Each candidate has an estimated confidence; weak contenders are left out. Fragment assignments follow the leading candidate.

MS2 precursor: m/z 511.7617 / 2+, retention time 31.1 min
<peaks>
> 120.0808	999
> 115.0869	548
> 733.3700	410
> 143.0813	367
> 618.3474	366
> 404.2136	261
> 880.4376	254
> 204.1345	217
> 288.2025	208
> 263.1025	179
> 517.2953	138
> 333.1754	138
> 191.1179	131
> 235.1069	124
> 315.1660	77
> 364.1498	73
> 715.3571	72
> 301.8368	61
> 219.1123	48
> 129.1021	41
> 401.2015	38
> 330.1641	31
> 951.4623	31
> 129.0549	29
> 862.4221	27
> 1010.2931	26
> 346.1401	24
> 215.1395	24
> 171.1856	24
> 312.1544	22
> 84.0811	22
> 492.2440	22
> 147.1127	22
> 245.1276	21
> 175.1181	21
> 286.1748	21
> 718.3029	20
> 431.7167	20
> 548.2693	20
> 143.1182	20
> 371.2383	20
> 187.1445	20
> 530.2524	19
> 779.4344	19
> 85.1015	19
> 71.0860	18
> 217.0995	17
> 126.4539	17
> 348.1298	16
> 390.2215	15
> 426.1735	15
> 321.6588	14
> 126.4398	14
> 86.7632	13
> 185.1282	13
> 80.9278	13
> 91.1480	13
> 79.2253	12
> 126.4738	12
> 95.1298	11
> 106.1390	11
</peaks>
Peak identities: [(84.08, "immonium K-NH3"), (115.09, "a(2)"), (120.08, "immonium F"), (129.10, "y(1)-H2O"), (143.08, "b(2)"), (147.11, "y(1)"), (185.13, "int LA"), (187.14, "int TL-CO"), (191.12, "int AF-CO"), (204.13, "y(2)"), (215.14, "int TL"), (219.11, "int AF"), (235.11, "int FD-CO"), (263.10, "int FD"), (286.17, "int TLA"), (312.15, "int DTL-H2O"), (315.17, "y(3)-H2O"), (330.16, "int DTL"), (333.18, "y(3)"), (346.14, "int FDT-H2O"), (364.15, "int FDT"), (401.20, "int DTLA"), (404.21, "y(4)"), (431.72, "y(8)-H2O 2+"), (517.30, "y(5)"), (618.35, "y(6)"), (715.36, "y(7)-H2O"), (733.37, "y(7)"), (862.42, "y(8)-H2O"), (880.44, "y(8)")]
Best match: AAFDTLAEGK
Estimated probability: 99%
Molecular formula: C45H71N11O16
Error: +0.8 ppm
Matched intensity: 86%
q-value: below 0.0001
Protein: Isocitrate dehydrogenase [NAD] subunit 2, mitochondrial (SMACR_00855, A0A8S9A8N9)
Position in protein: 347-356
Order not fixed by the main ion series: none

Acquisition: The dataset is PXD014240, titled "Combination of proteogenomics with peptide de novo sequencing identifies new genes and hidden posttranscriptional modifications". This sample is of Sordaria macrospora origin. The sample: strain: R19027 (wild type); genotype: wild type; genome: PRJNA391581; material: mycelium; time: 7 days; medium: BMM liquid medium; method: trypsin digestion, pH 8. The digestion used trypsin.